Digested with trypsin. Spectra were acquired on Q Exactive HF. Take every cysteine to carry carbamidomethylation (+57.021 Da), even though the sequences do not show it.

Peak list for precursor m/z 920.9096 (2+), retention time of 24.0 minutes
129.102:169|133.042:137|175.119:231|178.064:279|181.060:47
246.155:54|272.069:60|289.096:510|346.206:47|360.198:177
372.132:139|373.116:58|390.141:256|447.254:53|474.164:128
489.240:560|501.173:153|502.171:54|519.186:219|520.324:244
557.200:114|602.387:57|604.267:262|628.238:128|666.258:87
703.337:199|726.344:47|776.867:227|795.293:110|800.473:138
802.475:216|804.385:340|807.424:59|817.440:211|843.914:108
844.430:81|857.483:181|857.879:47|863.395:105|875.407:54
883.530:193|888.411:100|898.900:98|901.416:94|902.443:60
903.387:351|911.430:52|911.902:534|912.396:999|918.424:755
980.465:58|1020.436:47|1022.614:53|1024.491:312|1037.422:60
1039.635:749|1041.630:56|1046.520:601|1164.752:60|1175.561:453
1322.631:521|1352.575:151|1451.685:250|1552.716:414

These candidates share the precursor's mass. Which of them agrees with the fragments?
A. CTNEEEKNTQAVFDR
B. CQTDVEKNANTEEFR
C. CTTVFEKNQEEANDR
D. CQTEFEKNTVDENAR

D: CQTEFEKNTVDENAR. Count of matched b and y ions: 1 for A, 7 for B, 3 for C and 22 for D.

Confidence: 0.99
Peak assignments: 133.042 (a1), 175.119 (y1), 246.155 (y2), 272.069 (b2-NH3), 289.096 (b2), 360.198 (y3), 372.132 (b3-H2O), 373.116 (b3-NH3), 390.141 (b3), 489.240 (y4), 501.173 (b4-H2O), 519.186 (b4), 604.267 (y5), 666.258 (b5), 703.337 (y6), 726.344 (y12^2+), 776.867 (y13^2+), 795.293 (b6), 804.385 (y7), 911.902 (prec-H2O^2+), 912.396 (prec-NH3^2+), 918.424 (y8), 1037.422 (b8), 1046.520 (y9), 1175.561 (y10), 1322.631 (y11), 1352.575 (b11), 1451.685 (y12), 1552.716 (y13)